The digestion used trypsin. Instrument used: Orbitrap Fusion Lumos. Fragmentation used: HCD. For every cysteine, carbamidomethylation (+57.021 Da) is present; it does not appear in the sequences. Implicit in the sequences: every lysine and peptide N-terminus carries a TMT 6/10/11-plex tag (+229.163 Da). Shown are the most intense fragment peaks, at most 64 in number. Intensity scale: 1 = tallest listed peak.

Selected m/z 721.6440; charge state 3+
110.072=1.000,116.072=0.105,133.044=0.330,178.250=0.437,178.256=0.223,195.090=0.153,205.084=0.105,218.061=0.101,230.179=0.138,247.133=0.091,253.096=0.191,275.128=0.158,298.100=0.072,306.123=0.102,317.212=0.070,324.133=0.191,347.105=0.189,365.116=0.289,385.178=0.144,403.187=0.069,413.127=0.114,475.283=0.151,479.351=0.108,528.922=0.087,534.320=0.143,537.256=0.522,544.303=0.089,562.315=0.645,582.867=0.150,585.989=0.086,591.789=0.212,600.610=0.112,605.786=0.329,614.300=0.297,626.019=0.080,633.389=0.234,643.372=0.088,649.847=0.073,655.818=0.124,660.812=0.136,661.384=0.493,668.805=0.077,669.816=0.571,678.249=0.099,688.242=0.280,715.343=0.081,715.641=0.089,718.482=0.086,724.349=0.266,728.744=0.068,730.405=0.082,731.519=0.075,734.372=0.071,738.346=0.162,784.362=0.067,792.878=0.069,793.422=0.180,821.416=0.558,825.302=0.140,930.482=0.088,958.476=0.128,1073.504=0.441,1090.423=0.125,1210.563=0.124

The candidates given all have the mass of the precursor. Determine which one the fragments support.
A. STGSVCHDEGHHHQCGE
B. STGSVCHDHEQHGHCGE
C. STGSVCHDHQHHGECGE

C, that is, STGSVCHDHQHHGECGE. Series b and y, matched ions: 8 for A, 10 for B and 14 for C.

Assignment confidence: 99%
Ions assigned: imm(H) at 110.072; imm(C(cam)) at 133.044; int HG at 195.090; y2 at 205.084; int CG at 218.061; int HH-CO at 247.133; int HD at 253.096; int HH at 275.128; int CH at 298.100; int HGE-H2O at 306.123; b1 at 317.212; int HGE at 324.133; y3-H2O at 347.105; y3 at 365.116; int HQH at 403.187; int CHD at 413.127; b3 at 475.283; b8++ at 537.256; b4-H2O at 544.303; b4 at 562.315; b9++ at 605.786; a5 at 633.389; b5-H2O at 643.372; b10-H2O++ at 660.812; b5 at 661.384; b10++ at 669.816; y6 at 688.242; prec-H2O+++ at 715.641; b11++ at 738.346; a6 at 793.422; b6 at 821.416; y7 at 825.302; a7 at 930.482; b7 at 958.476; b8 at 1073.504; y9 at 1090.423; b9 at 1210.563